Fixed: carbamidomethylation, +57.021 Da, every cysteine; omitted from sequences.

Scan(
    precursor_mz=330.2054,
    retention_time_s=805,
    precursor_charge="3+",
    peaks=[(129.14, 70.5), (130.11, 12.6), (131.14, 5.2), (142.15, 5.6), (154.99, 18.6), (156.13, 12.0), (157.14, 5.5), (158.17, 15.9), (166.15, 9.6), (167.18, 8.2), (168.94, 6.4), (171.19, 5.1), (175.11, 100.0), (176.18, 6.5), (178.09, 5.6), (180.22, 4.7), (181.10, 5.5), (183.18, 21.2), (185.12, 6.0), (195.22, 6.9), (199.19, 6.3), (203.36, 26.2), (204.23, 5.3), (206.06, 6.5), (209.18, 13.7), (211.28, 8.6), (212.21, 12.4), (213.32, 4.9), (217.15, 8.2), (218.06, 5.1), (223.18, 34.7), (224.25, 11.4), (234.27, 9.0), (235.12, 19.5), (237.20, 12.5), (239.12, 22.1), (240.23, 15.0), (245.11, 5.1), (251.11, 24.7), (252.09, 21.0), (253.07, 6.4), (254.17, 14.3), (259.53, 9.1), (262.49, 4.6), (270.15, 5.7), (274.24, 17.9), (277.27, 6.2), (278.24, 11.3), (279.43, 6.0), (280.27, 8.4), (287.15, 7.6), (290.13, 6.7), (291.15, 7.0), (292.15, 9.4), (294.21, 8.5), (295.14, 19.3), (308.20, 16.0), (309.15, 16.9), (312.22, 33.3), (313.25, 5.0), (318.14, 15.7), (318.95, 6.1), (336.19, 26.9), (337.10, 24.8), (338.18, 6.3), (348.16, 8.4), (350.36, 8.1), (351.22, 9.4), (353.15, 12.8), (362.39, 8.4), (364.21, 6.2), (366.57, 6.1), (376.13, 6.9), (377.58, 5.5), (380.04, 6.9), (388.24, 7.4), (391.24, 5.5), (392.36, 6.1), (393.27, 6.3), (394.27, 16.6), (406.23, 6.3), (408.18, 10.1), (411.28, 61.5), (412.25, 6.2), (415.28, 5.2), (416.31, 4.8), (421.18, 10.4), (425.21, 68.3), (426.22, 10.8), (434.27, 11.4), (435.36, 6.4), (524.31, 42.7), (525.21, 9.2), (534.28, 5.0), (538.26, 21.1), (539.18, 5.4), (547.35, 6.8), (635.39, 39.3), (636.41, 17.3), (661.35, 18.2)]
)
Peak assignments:
* 175.11 = y1
* 312.22 = y2
* 425.21 = y3
* 538.26 = y4
* 635.39 = y5
* 318.14 = y5 2+
* 129.14 = b2 2+
* 295.14 = y2-NH3
* 239.12 = b2-H2O
* 336.19 = b3-H2O
* 408.18 = y3-NH3 or b7 2+
* 426.22 = y3 iso1
* 539.18 = y4 iso1
* 636.41 = y5 iso1
Best match: QKPPIIHR [99%]
Mods: none | Precursor mass error: -3.4 ppm | Explained intensity: 33% | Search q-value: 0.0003 | From protein: Cyclin-G-associated kinase (GAK, O14976) | Location: 165-172 | Neutral mass: 987.594 Da | Order not fixed by the main ion series: Q1-K2

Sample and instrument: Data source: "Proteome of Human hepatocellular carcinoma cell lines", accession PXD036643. This one is from Homo sapiens. Sample details: run type: fraction series; strain: HCCLM3; material: cultured cells; health: hepatocellular carcinoma; medium: DMEM with 10% fetal bovine serum; extract: whole-cell lysate tryptic peptides, high-pH reversed-phase fractionated; fraction: 4. Cleavage enzyme: trypsin. Instrument used: Q Exactive HF. Fragmentation used: HCD. Low-resolution MS/MS; allow 0.5 m/z on fragment masses.